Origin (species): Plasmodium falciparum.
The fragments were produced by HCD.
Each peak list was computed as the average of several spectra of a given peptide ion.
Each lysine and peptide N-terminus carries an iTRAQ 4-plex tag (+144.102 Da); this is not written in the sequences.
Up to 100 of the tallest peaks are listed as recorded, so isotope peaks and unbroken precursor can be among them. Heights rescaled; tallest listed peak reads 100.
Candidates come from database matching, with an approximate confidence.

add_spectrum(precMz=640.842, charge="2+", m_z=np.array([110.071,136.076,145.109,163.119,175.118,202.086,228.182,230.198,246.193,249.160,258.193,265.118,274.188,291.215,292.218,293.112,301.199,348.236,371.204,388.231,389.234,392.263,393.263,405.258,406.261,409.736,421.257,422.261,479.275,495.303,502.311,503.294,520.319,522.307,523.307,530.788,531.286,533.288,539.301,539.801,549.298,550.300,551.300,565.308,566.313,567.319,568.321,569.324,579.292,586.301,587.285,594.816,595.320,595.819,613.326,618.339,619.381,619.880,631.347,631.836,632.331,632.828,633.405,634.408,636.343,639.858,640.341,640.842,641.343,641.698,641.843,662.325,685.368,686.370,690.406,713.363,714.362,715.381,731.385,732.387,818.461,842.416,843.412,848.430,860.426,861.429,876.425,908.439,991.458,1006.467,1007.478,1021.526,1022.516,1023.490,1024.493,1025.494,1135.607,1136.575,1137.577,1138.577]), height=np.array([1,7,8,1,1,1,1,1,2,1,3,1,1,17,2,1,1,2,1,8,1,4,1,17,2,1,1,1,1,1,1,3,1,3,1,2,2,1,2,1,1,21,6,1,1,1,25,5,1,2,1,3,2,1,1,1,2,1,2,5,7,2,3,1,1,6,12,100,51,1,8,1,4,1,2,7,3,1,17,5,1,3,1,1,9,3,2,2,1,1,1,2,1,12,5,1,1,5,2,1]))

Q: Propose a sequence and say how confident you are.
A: LYEYYNK
Assignment confidence: firm, 99%

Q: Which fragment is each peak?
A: 640.842 precursor++, 641.343 precursor++ M+1, 568.321 y3, 550.300 b3, 291.215 y1, 731.385 y4, 405.258 y2, 1023.490 y6, 860.426 y5, 388.231 y2-NH3, 641.843 precursor++ M+2, 145.109 cleaved tag, 713.363 b4, 136.076 imm(Y), 632.331 precursor-NH3++, 551.300 b3 M+1, 569.324 y3 M+1, 732.387 y4 M+1, 1024.493 y6 M+1, 631.836 precursor-H2O++, 685.368 a4, 522.307 a3, 842.416 y5-H2O, 258.193 b1, 714.362 b4 M+1, 861.429 y5 M+1, 406.261 y2 M+1, 632.828 precursor-NH3++ M+1, 876.425 b5, 292.218 y1 M+1, 843.412 y5-H2O M+1, 421.257 b2, 686.370 a4 M+1, 230.198 a1, 389.234 y2-NH3 M+1, 848.430 a5, 265.118 int(YE-CO), 1025.494 y6 M+2, 523.307 a3 M+1, 274.188 y1-NH3, 1006.467 y6-NH3, 1007.478 y6-NH3 M+1, 293.112 int(YE), 422.261 b2 M+1

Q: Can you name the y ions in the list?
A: y1, y2, y3, y4, y5 and y6.

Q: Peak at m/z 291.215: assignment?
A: mz=291.215; ion=y1; description=the last residue (K), charge 1+

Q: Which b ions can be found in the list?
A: b1, b2, b3, b4 and b5.